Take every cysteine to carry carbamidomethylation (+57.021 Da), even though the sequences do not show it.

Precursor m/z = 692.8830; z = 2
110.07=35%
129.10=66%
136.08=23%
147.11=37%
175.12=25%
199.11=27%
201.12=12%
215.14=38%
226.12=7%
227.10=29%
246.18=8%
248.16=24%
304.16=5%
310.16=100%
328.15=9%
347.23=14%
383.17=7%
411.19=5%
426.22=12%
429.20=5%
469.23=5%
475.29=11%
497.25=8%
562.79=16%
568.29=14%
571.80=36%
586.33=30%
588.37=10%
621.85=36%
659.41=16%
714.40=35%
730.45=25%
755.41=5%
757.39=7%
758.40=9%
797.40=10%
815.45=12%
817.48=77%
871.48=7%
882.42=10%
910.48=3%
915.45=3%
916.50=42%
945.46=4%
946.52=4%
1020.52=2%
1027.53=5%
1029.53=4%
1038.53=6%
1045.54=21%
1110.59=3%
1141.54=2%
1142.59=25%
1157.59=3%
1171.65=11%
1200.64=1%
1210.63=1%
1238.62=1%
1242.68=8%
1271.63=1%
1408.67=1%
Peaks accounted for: 147.11 (y1 +K), 248.16 (y2 +T), 347.23 (y3 +V), 475.29 (y4 +Q), 588.37 (y5 +L), 659.41 (y6 +A), 730.45 (y7 +A), 817.48 (y8 +S), 1171.65 (y9 +K(+226.08)), 586.33 (y9²⁺), 1242.68 (y10 +A), 621.85 (y10²⁺), 568.29 (b4), 797.40 (b7 +SAA), 910.48 (b8 +L), 129.10 (y1-H2O), 497.25 (int(AAK(+226.08)))
Sequence: AAAK(+226.08)SAALQVTK
Est. probability: 90%
Calculated mass: 1383.7544 Da; Precursor error: -2.1 ppm; Protein: Proline-rich protein PRCC (PRCC, Q92733); Residues: 247-258; Species: Homo sapiens; Measured neutral mass: 1383.751 Da; Order not fixed by the main ion series: none

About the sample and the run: The sample was sourced from Homo sapiens. The study asks how cells balance plasma membrane budding and late endosome fusion in extracellular vesicle release, following up a CRISPRa screen that identified MARCKSL1 as a regulator of CD63 surface display. These runs are gel bands from TurboID proximity biotinylation pull-downs used to find MARCKSL1 interaction partners in human cells. Digest: trypsin. Fragmentation mode: HCD.